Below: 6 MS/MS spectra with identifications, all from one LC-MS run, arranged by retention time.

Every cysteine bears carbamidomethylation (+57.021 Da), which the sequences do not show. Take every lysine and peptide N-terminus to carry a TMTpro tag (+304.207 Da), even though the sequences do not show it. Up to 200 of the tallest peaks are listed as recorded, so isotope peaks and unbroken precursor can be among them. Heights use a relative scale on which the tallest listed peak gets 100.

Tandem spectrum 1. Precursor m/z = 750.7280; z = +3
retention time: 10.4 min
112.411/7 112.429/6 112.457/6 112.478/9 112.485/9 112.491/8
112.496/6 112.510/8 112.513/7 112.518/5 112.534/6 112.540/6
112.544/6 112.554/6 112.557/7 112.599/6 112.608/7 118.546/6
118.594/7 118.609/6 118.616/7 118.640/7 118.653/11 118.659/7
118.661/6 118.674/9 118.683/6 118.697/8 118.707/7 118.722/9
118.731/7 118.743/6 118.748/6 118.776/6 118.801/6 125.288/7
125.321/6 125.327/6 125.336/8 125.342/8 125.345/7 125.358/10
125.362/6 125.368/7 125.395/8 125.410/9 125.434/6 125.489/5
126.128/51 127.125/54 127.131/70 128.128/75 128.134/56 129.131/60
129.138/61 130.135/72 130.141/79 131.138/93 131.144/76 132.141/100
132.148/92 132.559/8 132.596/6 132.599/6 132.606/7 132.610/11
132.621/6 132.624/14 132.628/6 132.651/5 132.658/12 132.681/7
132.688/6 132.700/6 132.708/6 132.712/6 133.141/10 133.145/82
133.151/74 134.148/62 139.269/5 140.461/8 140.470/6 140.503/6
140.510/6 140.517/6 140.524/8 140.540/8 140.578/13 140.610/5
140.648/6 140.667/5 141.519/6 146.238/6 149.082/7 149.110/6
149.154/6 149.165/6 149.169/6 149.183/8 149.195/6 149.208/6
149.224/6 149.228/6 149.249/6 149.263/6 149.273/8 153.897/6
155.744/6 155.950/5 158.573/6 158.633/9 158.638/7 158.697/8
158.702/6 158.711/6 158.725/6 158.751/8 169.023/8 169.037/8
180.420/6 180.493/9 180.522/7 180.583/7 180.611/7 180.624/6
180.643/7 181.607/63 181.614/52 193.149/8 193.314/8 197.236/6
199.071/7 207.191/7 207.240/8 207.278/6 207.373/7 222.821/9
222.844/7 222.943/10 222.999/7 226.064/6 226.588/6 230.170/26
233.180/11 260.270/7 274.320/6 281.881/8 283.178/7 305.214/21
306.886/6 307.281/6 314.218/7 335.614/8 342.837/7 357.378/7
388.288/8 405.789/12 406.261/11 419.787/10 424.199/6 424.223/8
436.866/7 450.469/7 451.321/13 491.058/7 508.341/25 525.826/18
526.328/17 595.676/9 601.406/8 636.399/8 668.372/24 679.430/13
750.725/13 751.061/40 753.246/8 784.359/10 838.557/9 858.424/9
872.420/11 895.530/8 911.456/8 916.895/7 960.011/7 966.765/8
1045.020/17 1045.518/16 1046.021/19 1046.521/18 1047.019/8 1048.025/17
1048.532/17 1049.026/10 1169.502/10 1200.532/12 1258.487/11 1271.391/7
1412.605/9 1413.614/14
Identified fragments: 126.128: reporter, 127.125: reporter, 127.131: reporter, 128.128: reporter, 128.134: reporter, 129.131: reporter, 129.138: reporter, 130.135: reporter, 130.141: reporter, 131.138: reporter, 131.144: reporter, 132.141: reporter, 132.148: reporter, 133.141: reporter, 133.145: reporter, 133.151: reporter, 134.148: reporter, 305.214: intact tag, 406.261: b1, 419.787: b2(2+), 451.321: y1, 508.341: y2, 525.826: b4(2+), 526.328: b4(2+)+i, 668.372: y3, 750.725: p(3+), 838.557: b2, 911.456: y5, 1200.532: y7, 1412.605: y9, 1413.614: y9+i
Candidates: {"TKPDECNECGK": 0.90}
Species: Homo sapiens; Order taken from the database: P3-D4, E5-C6, N7-E8

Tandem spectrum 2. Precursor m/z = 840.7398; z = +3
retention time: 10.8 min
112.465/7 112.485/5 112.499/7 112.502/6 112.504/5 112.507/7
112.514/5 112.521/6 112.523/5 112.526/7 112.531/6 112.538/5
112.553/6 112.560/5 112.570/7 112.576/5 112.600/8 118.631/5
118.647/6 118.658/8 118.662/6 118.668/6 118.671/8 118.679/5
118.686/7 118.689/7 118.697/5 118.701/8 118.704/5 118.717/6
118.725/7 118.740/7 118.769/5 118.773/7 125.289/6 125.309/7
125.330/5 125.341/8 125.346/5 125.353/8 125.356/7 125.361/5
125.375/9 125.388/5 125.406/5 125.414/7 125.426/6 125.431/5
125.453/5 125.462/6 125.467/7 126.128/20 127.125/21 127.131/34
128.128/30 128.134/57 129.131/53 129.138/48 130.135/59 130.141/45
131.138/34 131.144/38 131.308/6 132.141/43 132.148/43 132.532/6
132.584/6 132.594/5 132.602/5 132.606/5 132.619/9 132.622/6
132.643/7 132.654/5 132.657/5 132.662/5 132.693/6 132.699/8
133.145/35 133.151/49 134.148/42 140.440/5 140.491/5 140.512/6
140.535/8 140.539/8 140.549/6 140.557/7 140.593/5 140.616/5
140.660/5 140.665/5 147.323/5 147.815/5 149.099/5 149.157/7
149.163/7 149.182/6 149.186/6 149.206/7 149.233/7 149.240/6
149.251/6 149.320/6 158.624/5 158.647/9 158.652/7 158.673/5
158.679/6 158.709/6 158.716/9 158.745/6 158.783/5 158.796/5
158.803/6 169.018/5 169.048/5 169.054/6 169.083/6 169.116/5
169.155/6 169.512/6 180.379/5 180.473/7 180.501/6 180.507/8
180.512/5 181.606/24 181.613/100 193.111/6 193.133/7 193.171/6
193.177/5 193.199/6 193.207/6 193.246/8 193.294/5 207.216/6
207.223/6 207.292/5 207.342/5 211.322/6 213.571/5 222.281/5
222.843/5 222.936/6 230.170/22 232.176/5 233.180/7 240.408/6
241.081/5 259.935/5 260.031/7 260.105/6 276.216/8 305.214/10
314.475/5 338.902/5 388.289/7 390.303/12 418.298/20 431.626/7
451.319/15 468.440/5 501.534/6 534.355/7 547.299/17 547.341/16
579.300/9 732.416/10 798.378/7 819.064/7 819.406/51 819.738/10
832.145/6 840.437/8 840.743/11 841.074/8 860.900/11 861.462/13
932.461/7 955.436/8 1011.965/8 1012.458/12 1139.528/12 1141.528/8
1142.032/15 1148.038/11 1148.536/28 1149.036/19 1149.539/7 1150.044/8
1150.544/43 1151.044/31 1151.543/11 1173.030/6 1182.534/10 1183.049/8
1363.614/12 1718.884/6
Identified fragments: 126.128: reporter, 127.125: reporter, 127.131: reporter, 128.128: reporter, 128.134: reporter, 129.131: reporter, 129.138: reporter, 130.135: reporter, 130.141: reporter, 131.138: reporter, 131.144: reporter, 132.141: reporter, 132.148: reporter, 133.145: reporter, 133.151: reporter, 134.148: reporter, 305.214: intact tag, 390.303: a1, 418.298: b1, 451.319: y1, 534.355: y2-CH4SO, 547.299: y7-CH4SO(2+), 547.341: b2, 579.300: y7(2+), 732.416: b4, 819.406: p-CH4SO(3+), 819.738: p-CH4SO(3+)+i, 840.743: p(3+), 841.074: p(3+)+i, 861.462: b5, 1363.614: b9
Candidates: {"LEGQEEEEDNRDSSM[Oxidation]K": 0.90}
Species: Homo sapiens; Order taken from the database: G3-Q4, E6-D9, N10-M15

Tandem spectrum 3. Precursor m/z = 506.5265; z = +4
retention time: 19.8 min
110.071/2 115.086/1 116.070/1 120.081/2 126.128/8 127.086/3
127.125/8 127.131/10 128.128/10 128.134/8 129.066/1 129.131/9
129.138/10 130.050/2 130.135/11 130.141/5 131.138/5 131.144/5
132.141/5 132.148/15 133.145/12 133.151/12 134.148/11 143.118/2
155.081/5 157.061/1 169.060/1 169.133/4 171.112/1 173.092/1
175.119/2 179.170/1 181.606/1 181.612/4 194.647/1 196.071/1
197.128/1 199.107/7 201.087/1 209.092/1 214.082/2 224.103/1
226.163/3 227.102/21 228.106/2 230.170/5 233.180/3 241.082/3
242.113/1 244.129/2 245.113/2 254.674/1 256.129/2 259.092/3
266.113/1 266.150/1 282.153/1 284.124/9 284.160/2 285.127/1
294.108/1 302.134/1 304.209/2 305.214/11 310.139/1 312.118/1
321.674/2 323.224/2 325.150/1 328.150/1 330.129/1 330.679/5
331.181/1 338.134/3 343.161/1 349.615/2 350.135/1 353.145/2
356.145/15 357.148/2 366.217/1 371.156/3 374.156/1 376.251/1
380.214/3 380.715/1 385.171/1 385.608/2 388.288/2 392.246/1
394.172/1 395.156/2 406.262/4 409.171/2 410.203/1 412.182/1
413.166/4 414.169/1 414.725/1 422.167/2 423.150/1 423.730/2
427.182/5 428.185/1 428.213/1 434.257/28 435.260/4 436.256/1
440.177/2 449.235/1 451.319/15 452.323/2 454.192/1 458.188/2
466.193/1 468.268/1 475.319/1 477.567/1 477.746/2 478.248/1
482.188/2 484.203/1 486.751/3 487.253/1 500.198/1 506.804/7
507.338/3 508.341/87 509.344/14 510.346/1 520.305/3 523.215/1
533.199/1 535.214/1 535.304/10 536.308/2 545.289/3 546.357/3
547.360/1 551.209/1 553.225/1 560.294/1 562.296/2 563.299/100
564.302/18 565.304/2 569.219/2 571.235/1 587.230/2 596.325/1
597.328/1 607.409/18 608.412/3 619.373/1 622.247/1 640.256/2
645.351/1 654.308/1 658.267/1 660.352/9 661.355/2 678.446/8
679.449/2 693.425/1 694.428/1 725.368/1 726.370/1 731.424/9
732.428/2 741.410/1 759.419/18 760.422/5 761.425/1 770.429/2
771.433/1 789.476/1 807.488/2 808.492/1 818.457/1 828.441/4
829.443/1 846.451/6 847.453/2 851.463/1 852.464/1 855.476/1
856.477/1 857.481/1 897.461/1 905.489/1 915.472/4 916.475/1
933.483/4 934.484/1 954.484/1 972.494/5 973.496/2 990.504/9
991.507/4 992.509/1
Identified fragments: 126.128: reporter, 127.086: int. GP-CO, 127.125: reporter, 127.131: reporter, 128.128: reporter, 128.134: reporter, 129.131: reporter, 129.138: reporter, 130.135: reporter, 130.141: reporter, 131.138: reporter, 131.144: reporter, 132.141: reporter, 132.148: reporter, 133.145: reporter, 133.151: reporter, 134.148: reporter, 143.118: int. AV-CO, 155.081: int. GP, 169.133: int. PV-CO, 171.112: int. AV, 173.092: int. EA-CO, 197.128: int. PV, 199.107: int. EP-CO, 201.087: int. EA, 209.092: int. EP-H2O, 224.103: int. SGP-H2O, 226.163: y1(2+), 227.102: int. EP, 228.106: int. EP+i, 241.082: int. EE-H2O, 242.113: int. SGP, 254.674: y2(2+), 259.092: int. EE, 266.113: int. GPE-H2O, 266.150: int. PVS-H2O, 284.124: int. GPE, 284.160: int. PVS, 285.127: int. GPE+i, 304.209: y3(2+), 305.214: intact tag, 312.118: int. EEA-H2O, 330.129: int. EEA, 338.134: int. PEE-H2O, 356.145: int. PEE, 357.148: int. PEE+i, 371.156: int. SGPE, 406.262: a1, 413.166: int. GPEE, 414.169: int. GPEE+i, 427.182: int. PEEA, 428.185: int. PEEA+i, 428.213: int. PVSSG, 434.257: b1, 435.260: b1+i, 451.319: y1, 452.323: y1+i, 508.341: y2, 509.344: y2+i, 510.346: y2+2i, 535.304: a2, 536.308: a2+i, 545.289: b2-H2O, 563.299: b2, 564.302: b2+i, 565.304: b2+2i, 607.409: y3, 608.412: y3+i, 660.352: b3, 661.355: b3+i, 678.446: y4, 679.449: y4+i, 731.424: a4, 732.428: a4+i, 741.410: b4-H2O, 759.419: b4, 760.422: b4+i, 761.425: b4+2i, 789.476: y5-H2O, 807.488: y5, 808.492: y5+i, 818.457: a5, 828.441: b5-H2O, 829.443: b5-H2O+i, 846.451: b5, 847.453: b5+i, 905.489: a6, 915.472: b6-H2O, 916.475: b6-H2O+i, 933.483: b6, 934.484: b6+i, 972.494: b7-H2O, 973.496: b7-H2O+i, 990.504: b7, 991.507: b7+i, 992.509: b7+2i
Candidates: {"EEPVSSGPEEAVGK": 0.99}
Species: Homo sapiens; Order taken from the database: P8-E9

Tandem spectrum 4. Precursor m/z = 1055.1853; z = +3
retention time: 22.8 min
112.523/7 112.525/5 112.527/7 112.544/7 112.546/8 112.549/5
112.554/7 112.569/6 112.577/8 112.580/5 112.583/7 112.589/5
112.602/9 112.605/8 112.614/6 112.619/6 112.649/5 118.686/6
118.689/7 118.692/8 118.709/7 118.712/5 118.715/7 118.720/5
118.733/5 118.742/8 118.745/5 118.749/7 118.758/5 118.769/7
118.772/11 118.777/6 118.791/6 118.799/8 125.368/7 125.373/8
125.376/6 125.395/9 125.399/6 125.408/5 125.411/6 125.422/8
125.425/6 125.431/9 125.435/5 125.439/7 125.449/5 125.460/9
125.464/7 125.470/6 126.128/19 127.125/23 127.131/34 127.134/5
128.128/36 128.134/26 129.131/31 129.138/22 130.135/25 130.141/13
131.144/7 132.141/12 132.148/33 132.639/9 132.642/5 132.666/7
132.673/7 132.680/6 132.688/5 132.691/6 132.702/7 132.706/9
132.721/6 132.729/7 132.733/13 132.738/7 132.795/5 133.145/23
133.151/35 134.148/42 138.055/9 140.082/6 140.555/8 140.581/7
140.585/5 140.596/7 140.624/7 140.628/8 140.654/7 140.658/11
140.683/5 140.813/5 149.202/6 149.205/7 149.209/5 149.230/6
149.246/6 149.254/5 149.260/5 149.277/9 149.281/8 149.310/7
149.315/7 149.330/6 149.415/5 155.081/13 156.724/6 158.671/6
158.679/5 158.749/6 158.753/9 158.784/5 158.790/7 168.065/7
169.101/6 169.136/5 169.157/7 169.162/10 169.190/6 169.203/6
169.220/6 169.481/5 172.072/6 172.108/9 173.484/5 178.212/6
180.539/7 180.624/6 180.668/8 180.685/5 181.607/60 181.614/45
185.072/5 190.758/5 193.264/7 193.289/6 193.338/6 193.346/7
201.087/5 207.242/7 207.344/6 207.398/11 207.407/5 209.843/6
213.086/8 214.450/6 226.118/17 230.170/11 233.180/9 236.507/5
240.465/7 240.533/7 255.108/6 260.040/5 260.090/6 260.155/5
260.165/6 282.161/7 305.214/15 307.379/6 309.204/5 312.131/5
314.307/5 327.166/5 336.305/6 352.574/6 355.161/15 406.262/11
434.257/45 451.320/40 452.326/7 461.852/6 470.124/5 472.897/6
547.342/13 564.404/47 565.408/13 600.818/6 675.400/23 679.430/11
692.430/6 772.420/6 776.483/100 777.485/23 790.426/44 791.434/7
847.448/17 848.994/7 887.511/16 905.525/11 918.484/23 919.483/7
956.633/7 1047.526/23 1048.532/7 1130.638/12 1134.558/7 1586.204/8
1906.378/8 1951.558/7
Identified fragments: 126.128: reporter, 127.125: reporter, 127.131: reporter, 127.134: reporter, 128.128: reporter, 128.134: reporter, 129.131: reporter, 129.138: reporter, 130.135: reporter, 130.141: reporter, 131.144: reporter, 132.141: reporter, 132.148: reporter, 133.145: reporter, 133.151: reporter, 134.148: reporter, 172.072: int. GGG, 226.118: int. PGA, 305.214: intact tag, 355.161: int. PGAE, 406.262: a1, 434.257: b1, 451.320: y1, 452.326: y1+i, 547.342: b2, 564.404: y2, 565.408: y2+i, 675.400: b3, 679.430: y3, 772.420: b4-H2O, 776.483: y4, 777.485: y4+i, 790.426: b4, 791.434: b4+i, 847.448: b5, 887.511: y5-H2O, 905.525: y5, 918.484: b6, 919.483: b6+i, 1047.526: b7, 1048.532: b7+i, 1130.638: y8, 1134.558: b8
Candidates: {"ELQDGAESNGGGGGGGAGSGGGPGAEPDLK": 0.90}
Species: Homo sapiens; Order taken from the database: N9-G22, P23-A25

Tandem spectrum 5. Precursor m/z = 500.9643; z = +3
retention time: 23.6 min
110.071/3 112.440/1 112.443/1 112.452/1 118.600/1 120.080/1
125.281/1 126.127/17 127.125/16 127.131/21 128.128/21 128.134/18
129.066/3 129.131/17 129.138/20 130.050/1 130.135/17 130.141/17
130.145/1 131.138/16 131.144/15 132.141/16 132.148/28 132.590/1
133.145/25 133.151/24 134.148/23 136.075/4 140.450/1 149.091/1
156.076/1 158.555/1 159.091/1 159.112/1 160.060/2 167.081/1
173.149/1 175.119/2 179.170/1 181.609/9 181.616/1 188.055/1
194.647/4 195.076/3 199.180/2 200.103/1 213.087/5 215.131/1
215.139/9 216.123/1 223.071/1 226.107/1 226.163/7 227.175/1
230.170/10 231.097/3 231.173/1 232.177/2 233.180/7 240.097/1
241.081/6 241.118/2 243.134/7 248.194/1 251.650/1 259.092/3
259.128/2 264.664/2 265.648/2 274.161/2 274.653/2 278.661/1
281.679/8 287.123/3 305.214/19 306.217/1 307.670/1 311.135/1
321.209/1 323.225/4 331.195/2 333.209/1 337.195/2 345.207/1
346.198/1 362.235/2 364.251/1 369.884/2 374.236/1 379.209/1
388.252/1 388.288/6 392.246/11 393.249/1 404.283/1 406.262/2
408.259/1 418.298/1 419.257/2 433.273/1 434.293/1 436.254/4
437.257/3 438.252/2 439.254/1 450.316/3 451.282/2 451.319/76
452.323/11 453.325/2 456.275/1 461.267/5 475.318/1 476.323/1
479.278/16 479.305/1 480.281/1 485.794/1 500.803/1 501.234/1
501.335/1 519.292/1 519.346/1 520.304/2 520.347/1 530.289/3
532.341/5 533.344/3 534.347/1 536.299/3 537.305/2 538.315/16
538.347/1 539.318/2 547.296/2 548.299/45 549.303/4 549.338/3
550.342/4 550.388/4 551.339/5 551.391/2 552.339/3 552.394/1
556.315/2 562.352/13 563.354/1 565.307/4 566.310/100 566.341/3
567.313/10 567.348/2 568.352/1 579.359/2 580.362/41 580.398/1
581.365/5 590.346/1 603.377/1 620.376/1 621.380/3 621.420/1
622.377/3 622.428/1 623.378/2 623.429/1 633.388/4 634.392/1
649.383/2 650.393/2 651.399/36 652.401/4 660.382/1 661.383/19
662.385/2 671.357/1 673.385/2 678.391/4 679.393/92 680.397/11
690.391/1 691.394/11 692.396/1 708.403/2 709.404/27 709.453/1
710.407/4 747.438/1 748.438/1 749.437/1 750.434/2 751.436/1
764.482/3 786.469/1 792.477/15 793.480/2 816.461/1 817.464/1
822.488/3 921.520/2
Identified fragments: 126.127: reporter, 127.125: reporter, 127.131: reporter, 128.128: reporter, 128.134: reporter, 129.131: reporter, 129.138: reporter, 130.135: reporter, 130.141: reporter, 130.145: reporter, 131.138: reporter, 131.144: reporter, 132.141: reporter, 132.148: reporter, 133.145: reporter, 133.151: reporter, 134.148: reporter, 199.180: int. LL-CO, 215.139: int. LE-CO, 226.163: y1(2+), 227.175: int. LL, 231.097: int. EE-CO, 241.081: int. EE-H2O, 243.134: int. LE, 259.092: int. EE, 281.679: y2-H2O(2+), 305.214: intact tag, 306.217: intact tag+i, 346.198: y3-H2O(2+), 364.251: a1, 392.246: b1, 393.249: b1+i, 434.293: y1-NH3, 451.282: a2, 451.319: y1, 452.323: y1+i, 453.325: y1+2i, 461.267: b2-H2O, 479.278: b2, 480.281: b2+i, 538.315: a3, 539.318: a3+i, 548.299: b3-H2O, 549.303: b3-H2O+i, 562.352: y2-H2O, 563.354: y2-H2O+i, 566.310: b3, 567.313: b3+i, 580.362: y2, 581.365: y2+i, 651.399: a4, 652.401: a4+i, 661.383: b4-H2O, 662.385: b4-H2O+i, 679.393: b4, 680.397: b4+i, 691.394: y3-H2O, 692.396: y3-H2O+i, 709.404: y3, 710.407: y3+i, 764.482: a5, 792.477: b5, 793.480: b5+i, 822.488: y4, 921.520: b6
Candidates: {"SSSLLEEK": 0.99}
Species: Homo sapiens; Order taken from the database: none

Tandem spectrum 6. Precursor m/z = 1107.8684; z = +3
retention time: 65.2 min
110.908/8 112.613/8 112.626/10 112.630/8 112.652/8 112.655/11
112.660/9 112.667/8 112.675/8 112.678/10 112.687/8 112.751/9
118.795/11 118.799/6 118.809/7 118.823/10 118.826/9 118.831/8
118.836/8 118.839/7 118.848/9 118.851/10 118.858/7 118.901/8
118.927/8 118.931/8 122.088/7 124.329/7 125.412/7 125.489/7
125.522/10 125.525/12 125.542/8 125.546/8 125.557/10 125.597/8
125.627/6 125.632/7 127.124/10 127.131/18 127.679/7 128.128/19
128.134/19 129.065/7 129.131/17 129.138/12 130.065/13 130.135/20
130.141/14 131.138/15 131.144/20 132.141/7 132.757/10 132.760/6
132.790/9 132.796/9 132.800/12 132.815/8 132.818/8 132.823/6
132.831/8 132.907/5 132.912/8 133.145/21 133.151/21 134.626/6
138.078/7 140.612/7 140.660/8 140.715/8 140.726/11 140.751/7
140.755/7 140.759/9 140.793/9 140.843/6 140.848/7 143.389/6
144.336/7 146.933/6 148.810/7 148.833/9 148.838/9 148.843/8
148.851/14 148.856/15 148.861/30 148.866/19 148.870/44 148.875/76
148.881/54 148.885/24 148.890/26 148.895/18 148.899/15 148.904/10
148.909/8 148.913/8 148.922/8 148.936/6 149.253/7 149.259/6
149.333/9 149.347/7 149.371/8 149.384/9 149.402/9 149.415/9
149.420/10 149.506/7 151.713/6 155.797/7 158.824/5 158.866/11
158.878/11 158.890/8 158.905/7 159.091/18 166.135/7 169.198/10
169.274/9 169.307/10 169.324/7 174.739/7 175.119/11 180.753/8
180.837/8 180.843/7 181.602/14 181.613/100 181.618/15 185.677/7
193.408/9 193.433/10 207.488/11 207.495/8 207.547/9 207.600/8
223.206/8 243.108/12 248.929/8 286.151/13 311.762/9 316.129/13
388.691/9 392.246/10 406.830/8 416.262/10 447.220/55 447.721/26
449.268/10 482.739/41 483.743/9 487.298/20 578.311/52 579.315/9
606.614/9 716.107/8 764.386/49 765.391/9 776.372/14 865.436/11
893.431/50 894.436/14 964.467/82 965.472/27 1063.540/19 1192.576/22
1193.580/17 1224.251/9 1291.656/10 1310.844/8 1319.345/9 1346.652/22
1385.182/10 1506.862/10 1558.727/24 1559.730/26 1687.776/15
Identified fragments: 127.124: reporter, 127.131: reporter, 128.128: reporter, 128.134: reporter, 129.131: reporter, 129.138: reporter, 130.135: reporter, 130.141: reporter, 131.138: reporter, 131.144: reporter, 132.141: reporter, 133.145: reporter, 133.151: reporter, 159.091: immonium W, 175.119: y1, 286.151: y2-NH3, 388.691: y6(2+), 392.246: b1, 416.262: y3, 449.268: b2, 487.298: y4, 578.311: b3, 579.315: b3+i, 764.386: b4, 765.391: b4+i, 776.372: y6, 865.436: a5, 893.431: b5, 894.436: b5+i, 964.467: b6, 965.472: b6+i, 1063.540: b7, 1192.576: b8, 1193.580: b8+i, 1291.656: b9, 1346.652: y11, 1558.727: y13, 1559.730: y13+i, 1687.776: y14
Candidates: {"SGEWEAVEVLTEEPDTNQNLCEALQR": 0.99}
Species: Homo sapiens; Order taken from the database: L10-E12, P14-D15, T16-L20, C21-E22, L24-Q25

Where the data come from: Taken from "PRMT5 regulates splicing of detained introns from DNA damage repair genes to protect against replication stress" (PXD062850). Origin (species): Homo sapiens. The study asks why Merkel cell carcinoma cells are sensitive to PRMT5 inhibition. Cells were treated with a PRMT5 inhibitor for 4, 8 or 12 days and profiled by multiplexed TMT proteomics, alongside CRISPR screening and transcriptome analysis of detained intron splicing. Urea lysis, reduction and alkylation, chloroform-methanol precipitation, LysC/trypsin digestion, TMT labelling, basic pH reversed-phase fractionation (96 concatenated to 24, 12 analysed), LC-MS/MS on Orbitrap Eclipse. Conditions of this sample: material: Merkel cell carcinoma cells. The proteins underwent trypsin digestion. Spectra were recorded on Orbitrap Eclipse using HCD fragmentation.